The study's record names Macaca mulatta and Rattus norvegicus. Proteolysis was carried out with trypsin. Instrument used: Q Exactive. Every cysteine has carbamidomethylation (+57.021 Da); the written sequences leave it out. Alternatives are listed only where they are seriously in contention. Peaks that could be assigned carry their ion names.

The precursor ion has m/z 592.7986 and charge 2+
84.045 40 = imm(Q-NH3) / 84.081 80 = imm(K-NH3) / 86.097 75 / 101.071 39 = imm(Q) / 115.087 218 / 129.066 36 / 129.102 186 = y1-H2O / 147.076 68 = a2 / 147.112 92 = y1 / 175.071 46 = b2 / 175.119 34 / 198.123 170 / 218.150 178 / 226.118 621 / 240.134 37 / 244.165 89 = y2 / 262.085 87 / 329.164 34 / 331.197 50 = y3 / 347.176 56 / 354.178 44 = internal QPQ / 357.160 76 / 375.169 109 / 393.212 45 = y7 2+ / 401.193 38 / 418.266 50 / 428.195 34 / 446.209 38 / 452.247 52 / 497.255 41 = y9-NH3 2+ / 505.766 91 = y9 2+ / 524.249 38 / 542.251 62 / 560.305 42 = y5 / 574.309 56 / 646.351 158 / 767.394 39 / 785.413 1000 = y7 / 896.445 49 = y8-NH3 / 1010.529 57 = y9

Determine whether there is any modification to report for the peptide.
None.

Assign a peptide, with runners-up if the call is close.
SSPQPQQTSPK (0.99)

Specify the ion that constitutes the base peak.
For m/z 785.413, the assignment is y7: the last 7 residues (PQQTSPK), charge 1+.

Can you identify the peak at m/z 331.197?
m/z 331.197 = y3; the last 3 residues (SPK), charge 1+.

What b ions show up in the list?
b2.

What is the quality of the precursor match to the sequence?
The deviation from the calculated m/z of 592.7989 is -0.6 ppm.